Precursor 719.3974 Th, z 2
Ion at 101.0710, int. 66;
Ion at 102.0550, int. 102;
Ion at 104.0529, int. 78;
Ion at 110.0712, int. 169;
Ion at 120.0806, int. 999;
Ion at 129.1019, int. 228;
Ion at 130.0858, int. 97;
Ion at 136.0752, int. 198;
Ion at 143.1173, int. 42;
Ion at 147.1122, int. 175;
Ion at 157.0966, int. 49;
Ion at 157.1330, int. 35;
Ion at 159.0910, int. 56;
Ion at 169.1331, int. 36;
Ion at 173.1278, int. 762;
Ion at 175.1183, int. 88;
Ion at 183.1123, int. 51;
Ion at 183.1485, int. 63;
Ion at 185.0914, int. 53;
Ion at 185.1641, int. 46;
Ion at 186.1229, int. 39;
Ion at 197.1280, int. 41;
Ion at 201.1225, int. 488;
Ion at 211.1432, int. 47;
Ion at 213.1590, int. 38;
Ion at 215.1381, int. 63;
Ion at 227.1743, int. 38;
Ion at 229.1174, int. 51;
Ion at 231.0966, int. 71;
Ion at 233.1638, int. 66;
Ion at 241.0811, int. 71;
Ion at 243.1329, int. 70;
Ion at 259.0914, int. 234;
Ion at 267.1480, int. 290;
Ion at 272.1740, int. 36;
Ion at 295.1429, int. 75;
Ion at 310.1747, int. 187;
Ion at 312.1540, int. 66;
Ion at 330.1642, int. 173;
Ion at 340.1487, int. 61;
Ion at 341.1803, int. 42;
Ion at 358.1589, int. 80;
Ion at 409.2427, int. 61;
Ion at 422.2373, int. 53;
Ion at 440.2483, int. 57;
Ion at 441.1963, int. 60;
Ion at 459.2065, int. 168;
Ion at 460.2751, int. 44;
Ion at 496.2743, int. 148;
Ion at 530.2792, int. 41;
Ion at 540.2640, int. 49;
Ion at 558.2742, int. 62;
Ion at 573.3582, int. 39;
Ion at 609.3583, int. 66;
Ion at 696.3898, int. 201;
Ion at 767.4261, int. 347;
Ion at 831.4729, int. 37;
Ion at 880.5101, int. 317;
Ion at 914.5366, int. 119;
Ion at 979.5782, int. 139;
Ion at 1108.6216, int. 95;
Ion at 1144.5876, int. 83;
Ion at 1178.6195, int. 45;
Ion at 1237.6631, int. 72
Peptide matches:
#1 SLEEVLASISVYK	0.99
Modified residues: none; Error: +2.8 ppm; Explained intensity: 64%; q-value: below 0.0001
Identified fragments:
173.1278  a2
201.1225  b2
767.4261  y7
880.5101  y8
259.0914  internal EE
129.1019  y1-H2O
696.3898  y6
136.0752  immonium Y
310.1747  y2
147.1122  y1
330.1642  b3
459.2065  b4
496.2743  y4
979.5782  y9
102.0550  immonium E
130.0858  y1-NH3
1108.6216  y10
358.1589  internal EEV
1237.6631  y11
241.0811  internal EE-H2O
231.0966  internal EE-CO
243.1329  internal LE
312.1540  b3-H2O
609.3583  y5
215.1381  internal LE-CO
558.2742  b5
409.2427  y3
340.1487  internal EEV-H2O
441.1963  b4-H2O
229.1174  internal EV
183.1123  b2-H2O
540.2640  b5-H2O
185.1641  internal VL-CO
530.2792  a5
213.1590  internal VL

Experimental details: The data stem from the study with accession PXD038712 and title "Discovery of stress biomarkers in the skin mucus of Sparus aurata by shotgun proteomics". Derived from Sparus aurata. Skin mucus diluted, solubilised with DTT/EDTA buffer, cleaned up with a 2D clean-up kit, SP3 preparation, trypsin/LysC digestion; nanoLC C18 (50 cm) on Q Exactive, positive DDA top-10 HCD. Sample conditions: material: skin mucus; treatment: repeated net-handling. Proteins were cut into peptides with trypsin. The instrument used was Q Exactive.